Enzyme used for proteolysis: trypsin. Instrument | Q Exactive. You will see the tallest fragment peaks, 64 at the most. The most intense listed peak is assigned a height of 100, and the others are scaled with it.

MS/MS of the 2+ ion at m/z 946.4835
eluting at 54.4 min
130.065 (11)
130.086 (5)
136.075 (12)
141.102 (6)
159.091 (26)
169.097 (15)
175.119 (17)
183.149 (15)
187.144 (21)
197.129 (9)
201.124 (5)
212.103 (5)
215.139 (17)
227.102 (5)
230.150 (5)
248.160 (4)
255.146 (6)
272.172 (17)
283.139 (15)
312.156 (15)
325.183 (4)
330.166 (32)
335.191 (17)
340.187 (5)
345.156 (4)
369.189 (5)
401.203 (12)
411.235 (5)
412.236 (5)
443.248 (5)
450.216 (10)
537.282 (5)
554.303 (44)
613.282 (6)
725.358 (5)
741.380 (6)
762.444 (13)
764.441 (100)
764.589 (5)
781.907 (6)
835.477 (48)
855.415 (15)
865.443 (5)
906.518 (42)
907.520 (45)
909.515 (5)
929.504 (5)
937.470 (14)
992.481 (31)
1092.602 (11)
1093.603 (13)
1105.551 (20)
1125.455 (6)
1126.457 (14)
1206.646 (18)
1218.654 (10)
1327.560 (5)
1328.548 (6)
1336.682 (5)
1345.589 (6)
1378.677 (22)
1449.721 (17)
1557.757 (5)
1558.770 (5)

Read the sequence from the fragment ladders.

The precursor ion (m/z 946.4835, charge 2+) has a neutral mass of 1890.952 Da.

y series | from C-terminus | start H2O + H+ (19.018):
y2 248.160: +229.142 = a gap that may be K + T (this step gives no order)
y3 335.191: +87.031 = S
y4 450.216: +115.025 = D
y5 613.282: +163.066 = Y
y6 741.380: +128.098 = K
y7 855.415: +114.035 = N
y8 992.481: +137.066 = H
y9 1105.551: +113.070 = L/I
y10 1218.654: +113.103 = L/I
y11 1378.677: +160.023 = C(+57.02)
y12 1449.721: +71.044 = A
End of the y ladder to MH+: 442.24 = residues left unassigned

b series from the N-terminal end, starting value H+ (1.007):
b2 215.139: +214.132 = a gap that may be L/I + T (this step gives no order)
b3 330.166: +115.027 = D
b4 443.248: +113.082 = L/I
b? 1557.757: +1114.509 = residues left unassigned
MH+ - H2O - last b ion: 316.19 = residues left unassigned

From these steps alone: <gap 214.132>DLAC[Carbamidomethyl]LLHNKYDS<gap 229.142>. Read L as L or I.

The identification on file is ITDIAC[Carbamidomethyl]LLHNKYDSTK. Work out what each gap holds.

IT weighs 214.132, for the gap of 214.132.
TK weighs 229.143, for the gap of 229.142.
Total: 1890.951 Da calculated, 1890.952 Da from the precursor.

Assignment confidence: very strong, 99%
Fragment ions: 130.086: y1-NH3+, 136.075: Imm-Y, 187.144: a2+, 197.129: b2-H2O+, 215.139: b2+, 230.150: y2-H2O+, 248.160: y2+, 312.156: b3-H2O+, 330.166: b3+, 335.191: y3+, 345.156: internal IAC[Carbamidomethyl], 401.203: internal TDIA, 443.248: b4+, 450.216: y4+, 613.282: y5+, 725.358: y12++, 741.380: y6+, 781.907: y13++, 855.415: y7+, 937.470: prec-H2O++, 992.481: y8+, 1105.551: y9+, 1218.654: y10+, 1378.677: y11+, 1449.721: y12+, 1557.757: b13+, 1558.770: b13+ M+1